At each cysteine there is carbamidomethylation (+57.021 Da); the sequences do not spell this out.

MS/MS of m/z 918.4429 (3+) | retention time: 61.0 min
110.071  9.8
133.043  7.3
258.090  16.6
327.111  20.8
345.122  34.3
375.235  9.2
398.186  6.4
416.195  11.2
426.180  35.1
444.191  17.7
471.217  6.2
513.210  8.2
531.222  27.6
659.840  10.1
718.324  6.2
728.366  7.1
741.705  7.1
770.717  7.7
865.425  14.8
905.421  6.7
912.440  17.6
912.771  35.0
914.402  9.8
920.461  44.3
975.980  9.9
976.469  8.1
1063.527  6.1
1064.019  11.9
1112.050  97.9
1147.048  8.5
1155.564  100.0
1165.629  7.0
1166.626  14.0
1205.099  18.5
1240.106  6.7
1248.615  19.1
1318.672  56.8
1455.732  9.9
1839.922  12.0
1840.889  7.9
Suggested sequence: CPSVSPSAQPWTHPGQSQLFADLSR - 0.90
Formula: C120H181N35O38S
Calculated mass: 2752.3027 Da
Precursor mass error: +1.5 ppm
Share of listed intensity explained: 87%
Bonds covered: 9 of 24
Source protein: Amine oxidase [copper-containing] 3 (AOC3, Q16853)
Residues: 41-65
Taxon: Homo sapiens
Observed mass: 2752.307 Da
Residues the ladder does not order: C1-P2, S7-Q9, P10-T12, P14-D22, L23-R25
Fragment matches: 110.071 (imm(H)), 133.043 (a1), 258.090 (b2), 327.111 (b3-H2O), 345.122 (b3), 375.235 (y3), 416.195 (a4), 426.180 (b4-H2O), 444.191 (b4), 513.210 (b5-H2O), 531.222 (b5), 659.840 (y12^2+), 718.324 (b13^2+), 728.366 (y13^2+), 912.440 (p-H2O^3+), 912.771 (p-NH3^3+), 914.402 (b9), 920.461 (y16^2+), 975.980 (y17-NH3^2+), 1063.527 (y19^2+), 1112.050 (y20^2+), 1147.048 (y21-NH3^2+), 1155.564 (y21^2+), 1205.099 (y22^2+), 1240.106 (y23-NH3^2+), 1248.615 (y23^2+), 1318.672 (y12), 1455.732 (y13), 1839.922 (y16)

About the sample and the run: Organism: Homo sapiens. Ion dissociation was performed by HCD.